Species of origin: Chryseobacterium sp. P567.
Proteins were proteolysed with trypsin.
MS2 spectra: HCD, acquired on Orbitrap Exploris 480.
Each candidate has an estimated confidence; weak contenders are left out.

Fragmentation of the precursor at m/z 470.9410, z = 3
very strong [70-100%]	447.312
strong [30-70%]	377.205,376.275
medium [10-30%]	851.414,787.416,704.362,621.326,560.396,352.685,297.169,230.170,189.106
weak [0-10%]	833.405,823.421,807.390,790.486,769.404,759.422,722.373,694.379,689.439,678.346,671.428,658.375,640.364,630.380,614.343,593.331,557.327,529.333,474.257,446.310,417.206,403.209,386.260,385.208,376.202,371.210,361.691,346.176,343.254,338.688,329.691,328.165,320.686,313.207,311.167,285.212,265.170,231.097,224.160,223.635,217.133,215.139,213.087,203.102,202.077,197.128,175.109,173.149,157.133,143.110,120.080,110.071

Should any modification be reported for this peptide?
Yes. To be listed: a TMT 6/10/11-plex tag on the N-terminus, oxidation on M1 and a TMT 6/10/11-plex tag on K8.

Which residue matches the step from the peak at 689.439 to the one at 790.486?
Spacing 101.047 -> threonine (T), residue mass 101.048.

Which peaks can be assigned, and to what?
imm F (120.080) | internal TE-28 (203.102) | internal TE-18 (213.087) | y2^2 (224.160) | cleaved tag (230.170) | internal TE (231.097) | internal PFT-18 (328.165) | internal PFT (346.176) | y1 (376.275) | b1 (377.205) | y2 (447.312) | b2 (474.257) | b3-64 (557.327) | y3 (560.396) | a3 (593.331) | b3 (621.326) | b4-64 (658.375) | y4-18 (671.428) | y4 (689.439) | a4 (694.379) | b4-18 (704.362) | b4 (722.373) | b5-64 (787.416) | y5 (790.486) | a5 (823.421) | b5-18 (833.405) | b5 (851.414)

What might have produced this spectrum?
[TMT6plex]-M[Oxidation]PFTEIAK[TMT6plex]
Chance of being right: 99%
Next best: nothing close

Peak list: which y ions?
y1, y2, y3, y4 and y5.

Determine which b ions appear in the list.
b1, b2, b3, b4 and b5.

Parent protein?
AsnC family transcriptional regulator (EG352_19950, A0A1Z3W8L0, Chryseobacterium indologenes), residues 22 to 29; number of other genes with the same peptide: 2.